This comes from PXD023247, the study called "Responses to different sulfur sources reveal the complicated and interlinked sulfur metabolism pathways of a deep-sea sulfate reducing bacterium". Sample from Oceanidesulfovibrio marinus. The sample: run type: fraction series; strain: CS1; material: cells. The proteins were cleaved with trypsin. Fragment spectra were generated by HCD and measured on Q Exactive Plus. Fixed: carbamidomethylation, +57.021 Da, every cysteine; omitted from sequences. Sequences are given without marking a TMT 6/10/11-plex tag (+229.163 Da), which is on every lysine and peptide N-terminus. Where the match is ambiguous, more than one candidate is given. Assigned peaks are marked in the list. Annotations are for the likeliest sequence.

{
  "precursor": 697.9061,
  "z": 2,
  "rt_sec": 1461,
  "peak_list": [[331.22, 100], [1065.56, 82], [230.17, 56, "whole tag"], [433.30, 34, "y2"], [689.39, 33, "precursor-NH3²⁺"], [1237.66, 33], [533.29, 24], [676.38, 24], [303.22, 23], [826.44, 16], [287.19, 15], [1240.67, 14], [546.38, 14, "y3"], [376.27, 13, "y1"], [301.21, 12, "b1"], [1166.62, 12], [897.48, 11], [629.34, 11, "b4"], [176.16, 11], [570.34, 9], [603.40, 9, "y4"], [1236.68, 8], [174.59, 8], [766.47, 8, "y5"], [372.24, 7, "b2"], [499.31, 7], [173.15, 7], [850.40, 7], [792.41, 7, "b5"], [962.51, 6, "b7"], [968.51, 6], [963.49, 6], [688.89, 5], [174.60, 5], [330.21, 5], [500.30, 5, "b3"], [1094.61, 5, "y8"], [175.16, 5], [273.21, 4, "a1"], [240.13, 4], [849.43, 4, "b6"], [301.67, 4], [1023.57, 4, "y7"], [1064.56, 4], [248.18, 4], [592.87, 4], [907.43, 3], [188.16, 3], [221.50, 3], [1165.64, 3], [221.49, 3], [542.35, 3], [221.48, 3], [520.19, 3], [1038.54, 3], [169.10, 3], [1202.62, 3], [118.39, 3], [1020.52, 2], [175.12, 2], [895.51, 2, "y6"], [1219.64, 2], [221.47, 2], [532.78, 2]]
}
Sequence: AAQEYGIGK
Confidence in the match: 99%
PTMs: only the fixed ones
Calculated mass: 1393.7971 Da
Precursor error: +0.4 ppm
Bonds covered: 8 of 8
Source protein: GAK system XXXCH domain-containing protein (DQK91_12515, A0A6P1ZH89)
Organism: Oceanidesulfovibrio marinus
Observed mass: 1393.798 Da
Order not fixed by the main ion series: none